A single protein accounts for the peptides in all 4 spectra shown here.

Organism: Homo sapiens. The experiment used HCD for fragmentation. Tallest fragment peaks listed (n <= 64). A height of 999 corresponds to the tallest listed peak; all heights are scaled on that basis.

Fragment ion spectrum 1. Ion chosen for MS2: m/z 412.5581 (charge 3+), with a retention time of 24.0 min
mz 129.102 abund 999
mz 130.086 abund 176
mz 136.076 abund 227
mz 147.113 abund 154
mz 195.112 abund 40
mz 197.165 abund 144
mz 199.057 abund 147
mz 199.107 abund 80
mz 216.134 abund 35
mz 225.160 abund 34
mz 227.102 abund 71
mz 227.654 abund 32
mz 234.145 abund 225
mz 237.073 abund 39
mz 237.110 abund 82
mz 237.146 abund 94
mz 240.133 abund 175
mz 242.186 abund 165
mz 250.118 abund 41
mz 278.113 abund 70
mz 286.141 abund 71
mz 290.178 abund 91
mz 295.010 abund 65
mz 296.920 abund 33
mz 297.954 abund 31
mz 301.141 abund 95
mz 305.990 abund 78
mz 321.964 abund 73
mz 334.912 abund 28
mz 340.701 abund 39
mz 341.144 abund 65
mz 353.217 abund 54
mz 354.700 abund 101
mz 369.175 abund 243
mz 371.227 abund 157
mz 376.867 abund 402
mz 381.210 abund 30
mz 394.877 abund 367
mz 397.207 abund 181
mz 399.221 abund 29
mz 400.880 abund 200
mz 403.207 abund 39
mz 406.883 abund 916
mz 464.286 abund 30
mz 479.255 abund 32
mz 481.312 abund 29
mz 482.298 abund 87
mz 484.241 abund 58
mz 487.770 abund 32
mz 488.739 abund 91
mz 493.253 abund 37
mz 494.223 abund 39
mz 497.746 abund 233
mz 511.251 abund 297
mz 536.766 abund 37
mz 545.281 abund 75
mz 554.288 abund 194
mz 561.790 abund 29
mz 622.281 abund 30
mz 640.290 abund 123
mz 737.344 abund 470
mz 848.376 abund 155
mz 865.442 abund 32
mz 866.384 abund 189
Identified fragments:
y1-H2O: 129.102
y1-NH3: 130.086
immonium Y: 136.076
y1: 147.113
y3++: 199.107
y2-H2O: 216.134
b2-NH3: 225.160
internal EP: 227.102
y2: 234.145
b2: 242.186
internal NY-CO: 250.118
internal NY: 278.113
b5-NH3++: 290.178
internal PEN: 341.144
internal IKE-H2O: 353.217
b6-NH3++: 354.700
y6++: 369.175
internal IKE: 371.227
y3: 397.207
precursor-NH3+++: 406.883
b4-H2O: 481.312
b4-NH3: 482.298
internal KEPE: 484.241
y8-H2O++: 488.739
b8-NH3++: 493.253
y4-NH3: 494.223
y8++: 497.746
y4: 511.251
b9-NH3++: 536.766
b9++: 545.281
y9++: 554.288
y5-H2O: 622.281
y5: 640.290
y6: 737.344
y7-H2O: 848.376
y7: 866.384
Top hit: KIKEPENYSK
Certainty: near certain

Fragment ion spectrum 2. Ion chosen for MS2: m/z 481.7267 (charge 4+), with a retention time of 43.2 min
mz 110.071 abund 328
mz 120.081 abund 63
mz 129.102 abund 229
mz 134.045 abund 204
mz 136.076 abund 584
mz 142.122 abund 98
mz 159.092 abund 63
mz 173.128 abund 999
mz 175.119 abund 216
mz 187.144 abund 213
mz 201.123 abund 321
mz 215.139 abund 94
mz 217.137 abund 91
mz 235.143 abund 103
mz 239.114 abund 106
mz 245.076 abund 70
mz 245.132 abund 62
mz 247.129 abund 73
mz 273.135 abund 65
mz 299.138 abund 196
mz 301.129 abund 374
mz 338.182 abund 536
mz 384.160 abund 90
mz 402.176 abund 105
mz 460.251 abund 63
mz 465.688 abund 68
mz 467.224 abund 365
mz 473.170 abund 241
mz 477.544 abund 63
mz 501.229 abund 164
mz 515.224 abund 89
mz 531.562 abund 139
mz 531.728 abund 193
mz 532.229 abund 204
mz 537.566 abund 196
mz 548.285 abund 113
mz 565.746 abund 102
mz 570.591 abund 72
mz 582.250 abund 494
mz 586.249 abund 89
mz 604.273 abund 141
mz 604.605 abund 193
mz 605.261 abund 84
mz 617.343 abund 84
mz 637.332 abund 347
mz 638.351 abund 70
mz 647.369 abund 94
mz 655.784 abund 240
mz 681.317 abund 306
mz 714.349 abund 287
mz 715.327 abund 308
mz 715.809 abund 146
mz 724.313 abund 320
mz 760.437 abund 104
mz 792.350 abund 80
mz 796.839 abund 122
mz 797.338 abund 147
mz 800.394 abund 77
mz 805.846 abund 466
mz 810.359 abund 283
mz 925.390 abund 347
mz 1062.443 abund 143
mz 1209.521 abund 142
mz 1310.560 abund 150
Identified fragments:
immonium H: 110.071
immonium F: 120.081
immonium Y: 136.076
internal TV-CO: 173.128
y1: 175.119
a2: 187.144
internal TV: 201.123
b2: 215.139
internal HT: 239.114
internal DE: 245.076
internal YH-CO: 273.135
internal YH: 301.129
y2: 338.182
internal YHT: 402.176
y3: 467.224
y8++: 531.728
y8++ M+1: 532.229
y12+++: 537.566
y13+++: 570.591
y4: 582.250
y14+++: 604.273
y14+++ M+1: 604.605
y9++: 605.261
y10++: 655.784
y5: 681.317
y11-NH3++: 715.809
y11++: 724.313
y6-H2O: 792.350
y12-H2O++: 796.839
y12-NH3++: 797.338
y12++: 805.846
y6: 810.359
y7: 925.390
y8: 1062.443
y9: 1209.521
y10: 1310.560
Top hit: ITVYHTFHDEVDEYR
Certainty: near certain

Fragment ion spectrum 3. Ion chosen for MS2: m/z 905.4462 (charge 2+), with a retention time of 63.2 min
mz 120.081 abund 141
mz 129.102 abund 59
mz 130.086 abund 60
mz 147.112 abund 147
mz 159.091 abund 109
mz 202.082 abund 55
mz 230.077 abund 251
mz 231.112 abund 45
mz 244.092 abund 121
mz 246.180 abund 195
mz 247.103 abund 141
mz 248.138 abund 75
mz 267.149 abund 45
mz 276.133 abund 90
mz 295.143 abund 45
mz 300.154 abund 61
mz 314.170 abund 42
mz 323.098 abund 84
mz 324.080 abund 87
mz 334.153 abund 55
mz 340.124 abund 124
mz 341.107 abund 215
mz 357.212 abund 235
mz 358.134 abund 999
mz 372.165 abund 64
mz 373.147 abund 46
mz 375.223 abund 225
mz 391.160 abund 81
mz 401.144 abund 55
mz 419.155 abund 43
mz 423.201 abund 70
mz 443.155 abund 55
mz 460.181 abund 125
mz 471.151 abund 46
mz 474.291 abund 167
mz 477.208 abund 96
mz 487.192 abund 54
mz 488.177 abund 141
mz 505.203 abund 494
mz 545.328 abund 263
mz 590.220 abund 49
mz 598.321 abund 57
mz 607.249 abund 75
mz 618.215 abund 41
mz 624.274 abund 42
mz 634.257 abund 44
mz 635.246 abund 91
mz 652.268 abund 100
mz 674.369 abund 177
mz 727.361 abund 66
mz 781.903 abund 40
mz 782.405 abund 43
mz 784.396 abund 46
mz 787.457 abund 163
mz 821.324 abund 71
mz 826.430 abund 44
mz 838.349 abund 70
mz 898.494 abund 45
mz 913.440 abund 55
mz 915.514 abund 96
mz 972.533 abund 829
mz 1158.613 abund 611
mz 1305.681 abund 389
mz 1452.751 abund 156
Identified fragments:
immonium F: 120.081
y1-H2O: 129.102
y1-NH3: 130.086
y1: 147.112
immonium W: 159.091
a2: 202.082
b2: 230.077
internal DQ: 244.092
y2: 246.180
internal QF-CO: 248.138
internal FF-CO: 267.149
internal QF: 276.133
internal FF: 295.143
internal EAV: 300.154
internal LEA: 314.170
internal FW: 334.153
b3-H2O: 340.124
b3-NH3: 341.107
y3-H2O: 357.212
b3: 358.134
internal WGQ: 372.165
y3: 375.223
internal DQF: 391.160
internal QFF: 423.201
y4: 474.291
a4: 477.208
b4-H2O: 487.192
b4-NH3: 488.177
b4: 505.203
y5: 545.328
a5: 624.274
b5-H2O: 634.257
b5-NH3: 635.246
b5: 652.268
y6: 674.369
y13-H2O++: 781.903
y13-H2O++ M+1: 782.405
y7: 787.457
b6-NH3: 821.324
b6: 838.349
y8-NH3: 898.494
y8: 915.514
y9: 972.533
y10: 1158.613
y11: 1305.681
y12: 1452.751
Top hit: NDQFFWGQLEAVEVK
Certainty: near certain

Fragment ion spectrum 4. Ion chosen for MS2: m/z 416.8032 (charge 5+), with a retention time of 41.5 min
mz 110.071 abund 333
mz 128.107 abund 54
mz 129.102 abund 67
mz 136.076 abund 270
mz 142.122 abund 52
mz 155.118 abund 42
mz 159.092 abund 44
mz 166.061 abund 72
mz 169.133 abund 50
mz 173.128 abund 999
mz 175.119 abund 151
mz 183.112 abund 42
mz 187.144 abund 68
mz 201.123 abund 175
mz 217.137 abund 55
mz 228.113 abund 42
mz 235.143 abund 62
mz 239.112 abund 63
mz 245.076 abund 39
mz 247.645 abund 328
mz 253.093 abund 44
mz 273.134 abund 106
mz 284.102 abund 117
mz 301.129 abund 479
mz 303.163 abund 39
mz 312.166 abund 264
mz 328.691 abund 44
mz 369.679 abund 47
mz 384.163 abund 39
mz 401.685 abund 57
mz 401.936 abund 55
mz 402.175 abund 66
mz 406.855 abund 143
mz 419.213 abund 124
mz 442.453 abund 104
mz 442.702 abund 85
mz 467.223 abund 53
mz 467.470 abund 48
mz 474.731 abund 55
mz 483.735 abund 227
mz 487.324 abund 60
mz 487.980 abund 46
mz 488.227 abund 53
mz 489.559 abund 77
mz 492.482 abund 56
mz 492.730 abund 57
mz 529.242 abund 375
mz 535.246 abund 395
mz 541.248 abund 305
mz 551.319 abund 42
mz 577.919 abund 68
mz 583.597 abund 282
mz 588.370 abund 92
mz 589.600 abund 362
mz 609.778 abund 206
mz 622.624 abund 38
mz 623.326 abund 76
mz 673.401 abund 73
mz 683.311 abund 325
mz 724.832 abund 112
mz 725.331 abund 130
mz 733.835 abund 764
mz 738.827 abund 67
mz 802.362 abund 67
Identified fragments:
immonium H: 110.071
immonium Y: 136.076
internal TV-CO: 173.128
y1: 175.119
internal TV-H2O: 183.112
a2: 187.144
internal TV: 201.123
internal HT: 239.112
internal DE: 245.076
y3++: 247.645
internal HD: 253.093
internal YH-CO: 273.134
internal YH: 301.129
y4-H2O++: 303.163
y4++: 312.166
y5++: 369.679
internal YHT-H2O: 384.163
internal YHT: 402.175
y9+++: 406.855
y6++: 419.213
y7-H2O++: 474.731
y7++: 483.735
y11+++: 489.559
y12+++: 535.246
y8++: 541.248
y13+++: 589.600
y9++: 609.778
y14+++: 622.624
y4: 623.326
y10++: 683.311
y11-H2O++: 724.832
y11-H2O++ M+1: 725.331
y11++: 733.835
y12++: 802.362
Top hit: ITVYHTFHDEVDEYRR
Certainty: near certain

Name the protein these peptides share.
DNA-dependent metalloprotease SPRTN (SPRTN, Q9H040).

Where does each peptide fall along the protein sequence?
NDQFFWGQLEAVEVK (53-67), ITVYHTFHDEVDEYR (149-163), ITVYHTFHDEVDEYRR (149-164), KIKEPENYSK (211-220).

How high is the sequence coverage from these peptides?
8% of the sequence (41 out of 489 residues).